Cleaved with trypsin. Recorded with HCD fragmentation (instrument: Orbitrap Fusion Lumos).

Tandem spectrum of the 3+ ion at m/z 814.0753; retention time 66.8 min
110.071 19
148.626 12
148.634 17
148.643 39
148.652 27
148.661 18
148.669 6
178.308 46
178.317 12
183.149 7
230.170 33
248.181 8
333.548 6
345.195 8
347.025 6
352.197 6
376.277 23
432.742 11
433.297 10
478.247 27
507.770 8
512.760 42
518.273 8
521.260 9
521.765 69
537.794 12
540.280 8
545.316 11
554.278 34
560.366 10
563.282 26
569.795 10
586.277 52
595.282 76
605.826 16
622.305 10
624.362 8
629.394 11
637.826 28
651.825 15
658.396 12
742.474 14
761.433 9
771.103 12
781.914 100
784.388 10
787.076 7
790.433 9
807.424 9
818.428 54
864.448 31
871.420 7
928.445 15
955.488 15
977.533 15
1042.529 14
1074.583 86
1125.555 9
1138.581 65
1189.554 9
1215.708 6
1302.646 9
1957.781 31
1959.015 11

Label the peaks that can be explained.
376.277 y1 +K[TMT6plex]
624.362 y3 +TM[Oxidation]
784.388 y4 +C[Carbamidomethyl]
871.420 y5 +S
928.445 y6 +G
521.260 y7++ +L
1138.581 y8 +P
569.795 y8++
345.195 b1 +[TMT6plex]-D
545.316 b3 +LS
658.396 b4 +L
818.428 b5 +C[Carbamidomethyl]
955.488 b6 +H
478.247 b6++
1042.529 b7 +S
521.765 b7++
1189.554 b8 +M[Oxidation]
595.282 b8++
1302.646 b9 +I
651.825 b9++
560.366 y3-CH4SO
807.424 y5-CH4SO
864.448 y6-CH4SO
977.533 y7-CH4SO
1074.583 y8-CH4SO
537.794 y8-CH4SO++
512.760 b7-H2O++
1125.555 b8-CH4SO
586.277 b8-H2O++
790.433 a5
110.071 immonium H
230.170 cleaved tag

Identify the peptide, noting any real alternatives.
[TMT6plex]-DLSLC[Carbamidomethyl]HSM[Oxidation]IPLGSC[Carbamidomethyl]TM[Oxidation]K[TMT6plex]
Assignment confidence: confident

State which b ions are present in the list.
b1, b3, b4, b5, b6, b7, b8 and b9.

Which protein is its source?
Glycine dehydrogenase (decarboxylating) 1, mitochondrial (GLDP1, Q94B78), residues 565 to 581; it is shared, with other genes numbering 7.

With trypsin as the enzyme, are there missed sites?
Count: 0.

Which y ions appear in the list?
y1, y3, y4, y5, y6, y7 and y8.